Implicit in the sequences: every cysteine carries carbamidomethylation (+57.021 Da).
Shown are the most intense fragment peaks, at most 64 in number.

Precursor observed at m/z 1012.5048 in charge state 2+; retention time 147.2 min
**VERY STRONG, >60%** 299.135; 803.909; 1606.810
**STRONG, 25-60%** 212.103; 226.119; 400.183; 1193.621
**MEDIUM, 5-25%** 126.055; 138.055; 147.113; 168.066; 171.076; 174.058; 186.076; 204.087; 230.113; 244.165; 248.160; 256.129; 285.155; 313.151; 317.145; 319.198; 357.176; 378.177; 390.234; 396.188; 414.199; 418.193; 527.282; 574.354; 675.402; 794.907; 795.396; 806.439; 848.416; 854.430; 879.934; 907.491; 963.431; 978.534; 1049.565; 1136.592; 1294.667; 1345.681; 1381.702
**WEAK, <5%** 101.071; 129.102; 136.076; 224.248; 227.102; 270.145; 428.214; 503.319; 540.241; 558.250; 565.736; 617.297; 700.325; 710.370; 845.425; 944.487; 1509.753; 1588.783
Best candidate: [+43.0058]-SVSTPQSTGSAATMTALAATK (0.99)
Mods: carbamylation on the N-terminus
Elemental formula: C82H142N24O33S
Monoisotopic mass: 2022.9892 Da
Precursor error: +2.9 ppm
Organism: Homo sapiens
Observed mass: 2022.995 Da
Fragment matches: 101.071 (immonium Q); 129.102 (y1-H2O); 147.113 (y1); 212.103 (b2-H2O); 226.119 (internal PQ); 230.113 (b2); 248.160 (y2); 299.135 (b3-H2O); 313.151 (internal PQS); 317.145 (b3); 319.198 (y3); 390.234 (y4); 400.183 (b4-H2O); 414.199 (internal STPQ); 418.193 (b4); 503.319 (y5); 558.250 (internal PQSTGS); 574.354 (y6); 675.402 (y7); 794.907 (y17-H2O++); 795.396 (y17-NH3++); 803.909 (y17++); 806.439 (y8); 845.425 (y18-H2O++); 854.430 (y18++); 907.491 (y9); 978.534 (y10); 1049.565 (y11); 1136.592 (y12); 1193.621 (y13); 1294.667 (y14); 1381.702 (y15); 1509.753 (y16); 1606.810 (y17)

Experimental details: Species sampled: Homo sapiens. Recorded for this sample: material: cells; strain: 143B.TK- and its rho0 derivative (mixed); method: SILAC labelling, Q Exactive; silac mix: rho0 cells versus parental 143B.TK- cells. The protease here was trypsin. The fragments were produced by HCD.